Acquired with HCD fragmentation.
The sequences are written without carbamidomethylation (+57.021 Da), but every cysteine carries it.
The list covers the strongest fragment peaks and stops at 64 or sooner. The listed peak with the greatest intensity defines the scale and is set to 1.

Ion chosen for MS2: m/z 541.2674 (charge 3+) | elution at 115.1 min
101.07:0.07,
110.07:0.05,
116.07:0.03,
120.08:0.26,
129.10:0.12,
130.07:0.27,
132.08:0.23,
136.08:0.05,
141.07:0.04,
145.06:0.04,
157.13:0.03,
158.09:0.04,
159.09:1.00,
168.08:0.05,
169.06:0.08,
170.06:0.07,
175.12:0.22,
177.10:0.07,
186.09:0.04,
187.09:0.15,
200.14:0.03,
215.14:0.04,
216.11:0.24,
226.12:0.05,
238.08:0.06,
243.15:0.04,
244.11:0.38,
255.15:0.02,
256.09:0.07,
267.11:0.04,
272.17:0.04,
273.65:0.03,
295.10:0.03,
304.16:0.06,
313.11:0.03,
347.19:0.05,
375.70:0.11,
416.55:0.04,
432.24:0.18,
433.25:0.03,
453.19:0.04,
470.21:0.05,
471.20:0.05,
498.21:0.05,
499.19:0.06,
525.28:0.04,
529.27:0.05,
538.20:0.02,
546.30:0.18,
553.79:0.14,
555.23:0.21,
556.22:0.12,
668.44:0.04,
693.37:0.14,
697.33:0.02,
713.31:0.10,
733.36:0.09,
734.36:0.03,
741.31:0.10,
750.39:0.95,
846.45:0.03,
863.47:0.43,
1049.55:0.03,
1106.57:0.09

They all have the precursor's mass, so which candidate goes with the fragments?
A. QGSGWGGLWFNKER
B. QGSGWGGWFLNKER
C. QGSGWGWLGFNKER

QGSGWGWLGFNKER, choice C. In terms of matched b and y ions, the counts are 11 for A, 9 for B and 15 for C.

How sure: near certain
Peaks accounted for:
y1	175.12
y2	304.16
y4	546.30
y4++	273.65
y5	693.37
y5++	347.19
y6	750.39
y6++	375.70
y7	863.47
y7++	432.24
y8	1049.55
y8++	525.28
y9	1106.57
y9++	553.79
b2	186.09
y4-NH3	529.27
y6-NH3	733.36
y7-NH3	846.45
b2-H2O	168.08
b2-NH3	169.06
b3-NH3	256.09
b4-NH3	313.11
b5-H2O	498.21
b5-NH3	499.19
b6-H2O	555.23
b7-H2O	741.31
a1	101.07
a2	158.09
internal-GS	145.06
internal-GW-CO	216.11
internal-NK	243.15
internal-GW	244.11
immonium F	120.08
immonium W	159.09